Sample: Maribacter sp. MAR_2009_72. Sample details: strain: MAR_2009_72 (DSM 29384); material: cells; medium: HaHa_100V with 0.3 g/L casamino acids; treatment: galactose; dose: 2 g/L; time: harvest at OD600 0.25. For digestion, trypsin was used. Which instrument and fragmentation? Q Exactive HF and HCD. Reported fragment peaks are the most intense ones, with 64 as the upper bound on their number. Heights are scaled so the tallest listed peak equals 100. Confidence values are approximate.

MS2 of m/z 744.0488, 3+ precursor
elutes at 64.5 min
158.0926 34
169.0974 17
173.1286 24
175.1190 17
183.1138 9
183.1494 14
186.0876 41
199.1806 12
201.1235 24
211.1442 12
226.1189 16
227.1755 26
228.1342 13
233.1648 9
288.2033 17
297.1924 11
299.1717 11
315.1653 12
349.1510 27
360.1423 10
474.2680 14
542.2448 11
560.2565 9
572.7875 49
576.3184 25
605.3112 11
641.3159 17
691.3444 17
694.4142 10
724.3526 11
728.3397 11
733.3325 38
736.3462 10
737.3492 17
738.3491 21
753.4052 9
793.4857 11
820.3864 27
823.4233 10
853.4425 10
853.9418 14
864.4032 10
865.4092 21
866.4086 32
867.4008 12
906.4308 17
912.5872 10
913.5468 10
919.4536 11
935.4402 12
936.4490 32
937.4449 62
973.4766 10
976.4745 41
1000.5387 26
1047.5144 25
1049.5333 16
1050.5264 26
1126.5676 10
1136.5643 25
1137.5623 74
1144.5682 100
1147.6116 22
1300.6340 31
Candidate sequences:
* VTEETVSINIPAGVEDGMQLK - 0.99
Mods: none | Molecular formula: C95H160N24O35S | Mass error: +2.1 ppm | Matched intensity: 34% | Bond coverage: 10 of 20 | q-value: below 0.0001 | Order not shown by the fragments: V1-T2, E3-T5, V6-N9, G17-K21
Peak identities:
158.0926 34 (unassigned)
169.0974 17 (unassigned)
173.1286 24 (a2)
175.1190 17 (unassigned)
183.1138 9 (b2-H2O)
183.1494 14 (unassigned)
186.0876 41 (unassigned)
199.1806 12 (unassigned)
201.1235 24 (b2)
211.1442 12 (unassigned)
226.1189 16 (int. PAG)
227.1755 26 (unassigned)
228.1342 13 (int. AGV)
233.1648 9 (unassigned)
288.2033 17 (unassigned)
297.1924 11 (unassigned)
299.1717 11 (unassigned)
315.1653 12 (int. SIN)
349.1510 27 (unassigned)
360.1423 10 (int. TEE)
474.2680 14 (unassigned)
542.2448 11 (b5-H2O)
560.2565 9 (b5)
572.7875 49 (y11++)
576.3184 25 (y5)
605.3112 11 (unassigned)
641.3159 17 (b6-H2O)
691.3444 17 (y6)
694.4142 10 (unassigned)
724.3526 11 (unassigned)
728.3397 11 (b7-H2O)
733.3325 38 (unassigned)
736.3462 10 (unassigned)
737.3492 17 (unassigned)
738.3491 21 (unassigned)
753.4052 9 (unassigned)
793.4857 11 (unassigned)
820.3864 27 (y7)
823.4233 10 (unassigned)
853.4425 10 (unassigned)
853.9418 14 (unassigned)
864.4032 10 (unassigned)
865.4092 21 (unassigned)
866.4086 32 (unassigned)
867.4008 12 (unassigned)
906.4308 17 (unassigned)
912.5872 10 (unassigned)
913.5468 10 (unassigned)
919.4536 11 (y8)
935.4402 12 (unassigned)
936.4490 32 (unassigned)
937.4449 62 (unassigned)
973.4766 10 (b9)
976.4745 41 (y9)
1000.5387 26 (unassigned)
1047.5144 25 (y10)
1049.5333 16 (unassigned)
1050.5264 26 (unassigned)
1126.5676 10 (unassigned)
1136.5643 25 (unassigned)
1137.5623 74 (unassigned)
1144.5682 100 (y11)
1147.6116 22 (unassigned)
1300.6340 31 (unassigned)